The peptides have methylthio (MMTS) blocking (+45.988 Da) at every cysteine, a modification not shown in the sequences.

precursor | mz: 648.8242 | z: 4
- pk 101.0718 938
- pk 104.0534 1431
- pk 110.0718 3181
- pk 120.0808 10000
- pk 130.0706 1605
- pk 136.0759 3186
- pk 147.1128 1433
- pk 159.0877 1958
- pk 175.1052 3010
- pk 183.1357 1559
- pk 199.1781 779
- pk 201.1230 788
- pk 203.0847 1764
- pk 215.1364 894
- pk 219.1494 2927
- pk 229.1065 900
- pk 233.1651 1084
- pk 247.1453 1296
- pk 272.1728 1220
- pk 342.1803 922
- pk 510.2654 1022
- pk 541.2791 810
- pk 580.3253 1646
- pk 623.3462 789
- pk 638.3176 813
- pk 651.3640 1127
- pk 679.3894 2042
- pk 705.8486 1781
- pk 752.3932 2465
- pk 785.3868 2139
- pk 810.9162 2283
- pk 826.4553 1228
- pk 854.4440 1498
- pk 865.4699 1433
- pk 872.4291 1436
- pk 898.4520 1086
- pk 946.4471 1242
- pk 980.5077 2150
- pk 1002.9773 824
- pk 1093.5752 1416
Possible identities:
  VFLNNLCPRPEIDHIFSEFGAK, 0.90
PTMs: only the fixed ones; Elemental formula: C118H178N30O32S2; Calculated mass: 2591.2665 Da; Intensity explained: 38%; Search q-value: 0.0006; Source protein: 1-phosphatidylinositol 4,5-bisphosphate phosphodiesterase (PLCB1, A0A1D5NZL7); Location: 215-236; Species: Gallus gallus; Precursor neutral mass: 2591.268 Da; Residues the ladder does not order: V1-F2, L3-N5, C7-H14, S17-A21
Peak annotations: 110.07 immonium H | 120.08 immonium F | 147.11 y1 | 201.12 y2-NH3 | 219.15 a2 | 247.15 b2 | 342.18 internal LNN | 638.32 y6 | 785.39 y7 | 898.45 y8 | 946.45 y16++ | 1002.98 y17++

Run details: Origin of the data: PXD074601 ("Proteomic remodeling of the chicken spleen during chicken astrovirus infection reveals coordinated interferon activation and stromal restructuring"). Source species: Gallus gallus. The sample: strain: specific-pathogen-free White Leghorn; material: spleen; time: 4 days post-infection. Digestion: trypsin. Which instrument? Q Exactive.